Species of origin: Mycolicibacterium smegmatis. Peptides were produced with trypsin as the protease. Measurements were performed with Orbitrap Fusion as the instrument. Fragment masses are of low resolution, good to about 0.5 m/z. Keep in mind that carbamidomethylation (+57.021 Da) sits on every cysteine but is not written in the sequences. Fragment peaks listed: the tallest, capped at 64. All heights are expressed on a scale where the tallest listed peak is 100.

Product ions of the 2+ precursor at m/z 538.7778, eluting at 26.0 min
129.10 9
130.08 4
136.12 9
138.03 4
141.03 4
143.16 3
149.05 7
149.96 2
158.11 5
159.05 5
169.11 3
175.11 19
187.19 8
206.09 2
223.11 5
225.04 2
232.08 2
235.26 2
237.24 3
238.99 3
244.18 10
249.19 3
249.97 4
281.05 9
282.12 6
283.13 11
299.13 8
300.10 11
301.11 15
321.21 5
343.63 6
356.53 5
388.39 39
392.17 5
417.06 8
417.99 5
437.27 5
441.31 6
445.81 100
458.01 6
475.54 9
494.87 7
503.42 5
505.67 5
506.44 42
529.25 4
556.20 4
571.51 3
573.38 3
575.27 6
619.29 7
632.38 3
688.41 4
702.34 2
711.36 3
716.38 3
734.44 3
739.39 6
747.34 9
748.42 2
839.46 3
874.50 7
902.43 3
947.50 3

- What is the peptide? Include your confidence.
  ADDRIPAYR
Reliability: very strong

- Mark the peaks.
  175.11 y1; 506.44 y4; 619.29 y5; 388.39 y6++; 445.81 y7++; 187.19 b2; 739.39 b7; 902.43 b8; 158.11 y1-NH3; 321.21 y2-NH3; 392.17 y3-NH3; 169.11 b2-H2O; 441.31 b4-NH3; 159.05 a2; 136.12 imm(Y)

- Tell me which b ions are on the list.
  b2, b7 and b8.